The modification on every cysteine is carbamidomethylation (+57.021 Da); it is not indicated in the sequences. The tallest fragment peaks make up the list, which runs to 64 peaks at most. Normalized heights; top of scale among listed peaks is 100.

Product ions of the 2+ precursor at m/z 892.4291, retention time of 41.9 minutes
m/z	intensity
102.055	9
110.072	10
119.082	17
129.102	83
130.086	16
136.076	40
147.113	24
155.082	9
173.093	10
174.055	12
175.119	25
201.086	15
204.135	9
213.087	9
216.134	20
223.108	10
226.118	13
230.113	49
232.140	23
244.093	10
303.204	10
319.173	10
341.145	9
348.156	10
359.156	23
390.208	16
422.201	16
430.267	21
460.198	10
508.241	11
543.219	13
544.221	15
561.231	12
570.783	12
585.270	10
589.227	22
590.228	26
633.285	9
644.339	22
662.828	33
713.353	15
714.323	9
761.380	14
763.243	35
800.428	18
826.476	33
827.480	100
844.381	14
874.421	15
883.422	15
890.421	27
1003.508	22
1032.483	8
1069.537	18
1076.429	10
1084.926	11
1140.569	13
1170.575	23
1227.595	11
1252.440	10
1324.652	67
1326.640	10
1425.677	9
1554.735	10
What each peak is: 175.119 (y1 +R) | 390.208 (y4 +GSA) | 761.380 (y7 +ELE) | 890.421 (y8 +E) | 1003.508 (y9 +L) | 1140.569 (y10 +H) | 570.783 (y10^2) | 1227.595 (y11 +S) | 1324.652 (y12 +P) | 662.828 (y12^2) | 713.353 (y13^2 +T) | 1554.735 (y14 +E) | 230.113 (b2 +TQ) | 359.156 (b3 +E) | 460.198 (b4 +T) | 213.087 (b2-NH3) | 341.145 (b3-H2O) | 883.422 (p-H2O^2) | 102.055 (E immonium) | 110.072 (H immonium)
Peptide: TQETPSHLEELEGSAR [99%]
Mods: none
Calculated mass: 1782.8384 Da
Bonds covered: 10 of 15
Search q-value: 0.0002
Protein: Tandem C2 domains nuclear protein (TC2N, Q8N9U0)
Location: 89-104
Organism: Homo sapiens
Another precursor seems to contribute: GAEAANVTGPDGVPVEGSR, charge 2, m/z 891.94; its peaks: 319.173 (y3) | 644.339 (y6) | 800.428 (y8) | 1170.575 (y12)

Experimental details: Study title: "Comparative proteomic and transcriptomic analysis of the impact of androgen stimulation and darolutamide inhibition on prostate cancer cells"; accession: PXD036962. Sample species: Homo sapiens. Recorded for this sample: strain: VCaP; material: prostate cancer cell line. The peptides come from proteins digested with trypsin. Instrument: Q Exactive Plus (fragmentation by HCD).